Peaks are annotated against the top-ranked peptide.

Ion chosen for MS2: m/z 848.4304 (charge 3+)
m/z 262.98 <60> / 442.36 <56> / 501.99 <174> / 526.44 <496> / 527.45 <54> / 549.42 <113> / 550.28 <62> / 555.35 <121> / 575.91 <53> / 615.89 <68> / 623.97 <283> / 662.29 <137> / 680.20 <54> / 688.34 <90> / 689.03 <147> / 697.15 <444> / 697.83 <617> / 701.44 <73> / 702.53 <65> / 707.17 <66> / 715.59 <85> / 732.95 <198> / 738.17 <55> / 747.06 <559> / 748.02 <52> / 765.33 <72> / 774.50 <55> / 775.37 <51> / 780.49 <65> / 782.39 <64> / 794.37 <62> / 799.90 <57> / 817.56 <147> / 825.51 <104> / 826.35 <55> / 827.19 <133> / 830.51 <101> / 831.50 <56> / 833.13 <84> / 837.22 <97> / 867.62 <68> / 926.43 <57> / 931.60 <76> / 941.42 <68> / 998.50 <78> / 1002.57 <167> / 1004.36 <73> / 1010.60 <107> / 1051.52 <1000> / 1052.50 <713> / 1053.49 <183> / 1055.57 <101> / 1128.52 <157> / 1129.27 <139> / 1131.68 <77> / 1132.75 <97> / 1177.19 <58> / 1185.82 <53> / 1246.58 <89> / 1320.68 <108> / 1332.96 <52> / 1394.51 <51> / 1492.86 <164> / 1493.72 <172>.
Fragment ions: 549.42 is y(4), 662.29 is y(5) +L, 825.51 is y(6) +Y, 526.44 is y(8)++ +PE, 575.91 is y(9)++ +V, 707.17 is y(11)++ +DM(ox), 442.36 is b(2) +(tmt)-VL, 555.35 is b(3) +I, 817.56 is b(5) +M(ox)D, 931.60 is b(6) +N, 1002.57 is b(7) +A, 501.99 is b(7)++, 1131.68 is b(8) +E, 1246.58 is b(9) +D, 623.97 is b(9)++, 697.15 is b(10)++ +M(ox), 1492.86 is b(11) +V, 747.06 is b(11)++, 941.42 is b(14)++ +PEY, 1128.52 is b(17)++ +LNF, 688.34 is b(10)-H2O++, 1051.52 is y(8) or y(17)++, 826.35 is y(6) 13C, 1493.72 is b(11) 13C
Peptide call: (tmt)-VLIM(ox)DNAEDM(ox)VPEYLNFIR (99%)
Mods: a TMT 6/10/11-plex tag on the N-terminus, oxidation on M4 and oxidation on M10; Calculated mass: 2542.2650 Da; Explained intensity: 52%; Cleavages seen: 13 of 18; Order taken from the database: V1-L2, M4-D5, P12-E13, N16-F17, I18-R19

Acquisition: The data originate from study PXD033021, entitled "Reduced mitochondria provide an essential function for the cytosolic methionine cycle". In terms of species, the sample is from Paratrimastix pyriformis. Experimental condition: material: cells; tmt channels: differential centrifugation subcellular fractions (LOPIT). Protease: trypsin. MS/MS on Orbitrap Fusion, fragmentation by CID. Fragment masses are of low resolution, good to about 0.5 m/z.